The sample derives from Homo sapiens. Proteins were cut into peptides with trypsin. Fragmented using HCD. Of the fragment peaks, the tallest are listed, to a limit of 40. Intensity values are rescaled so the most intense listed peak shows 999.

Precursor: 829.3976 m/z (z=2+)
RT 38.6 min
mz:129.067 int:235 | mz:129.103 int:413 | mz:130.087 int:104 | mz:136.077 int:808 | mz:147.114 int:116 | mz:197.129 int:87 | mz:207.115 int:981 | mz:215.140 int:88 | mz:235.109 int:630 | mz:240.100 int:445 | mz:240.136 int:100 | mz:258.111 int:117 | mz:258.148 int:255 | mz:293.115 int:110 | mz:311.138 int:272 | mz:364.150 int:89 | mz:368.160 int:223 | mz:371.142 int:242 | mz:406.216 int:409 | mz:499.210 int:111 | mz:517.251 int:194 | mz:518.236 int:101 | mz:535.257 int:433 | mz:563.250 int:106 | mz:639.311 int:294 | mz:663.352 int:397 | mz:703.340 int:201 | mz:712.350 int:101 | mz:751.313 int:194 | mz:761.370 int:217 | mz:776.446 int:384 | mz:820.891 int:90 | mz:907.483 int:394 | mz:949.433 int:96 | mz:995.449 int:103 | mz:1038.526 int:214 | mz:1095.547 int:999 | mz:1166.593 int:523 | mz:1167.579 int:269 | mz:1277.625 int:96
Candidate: AYEQAGMMLKEMQK (very high, 99%)
Molecular formula: C70H116N18O22S3
Bonds covered: 11 of 13
Protein match: Gamma-soluble NSF attachment protein (NAPG, Q99747)
Protein positions: 77-90
Marked peaks:
mz:129.067 int:235 = int AG | mz:129.103 int:413 = y1-H2O | mz:130.087 int:104 = y1-NH3 | mz:136.077 int:808 = imm(Y) | mz:147.114 int:116 = y1 | mz:197.129 int:87 = ? | mz:207.115 int:981 = a2 | mz:215.140 int:88 = ? | mz:235.109 int:630 = b2 | mz:240.100 int:445 = int EQ-H2O | mz:240.136 int:100 = ? | mz:258.111 int:117 = int EQ | mz:258.148 int:255 = y2-NH3 | mz:293.115 int:110 = int YE | mz:311.138 int:272 = ? | mz:364.150 int:89 = b3 | mz:368.160 int:223 = ? | mz:371.142 int:242 = ? | mz:406.216 int:409 = y3 | mz:499.210 int:111 = ? | mz:517.251 int:194 = y4-H2O | mz:518.236 int:101 = y4-NH3 | mz:535.257 int:433 = y4 | mz:563.250 int:106 = b5 | mz:639.311 int:294 = y11-NH3++ | mz:663.352 int:397 = y5 | mz:703.340 int:201 = y12-H2O++ | mz:712.350 int:101 = y12++ | mz:751.313 int:194 = b7 | mz:761.370 int:217 = ? | mz:776.446 int:384 = y6 | mz:820.891 int:90 = parent-NH3++ | mz:907.483 int:394 = y7 | mz:949.433 int:96 = ? | mz:995.449 int:103 = b9 | mz:1038.526 int:214 = y8 | mz:1095.547 int:999 = y9 | mz:1166.593 int:523 = y10 | mz:1167.579 int:269 = ? | mz:1277.625 int:96 = y11-NH3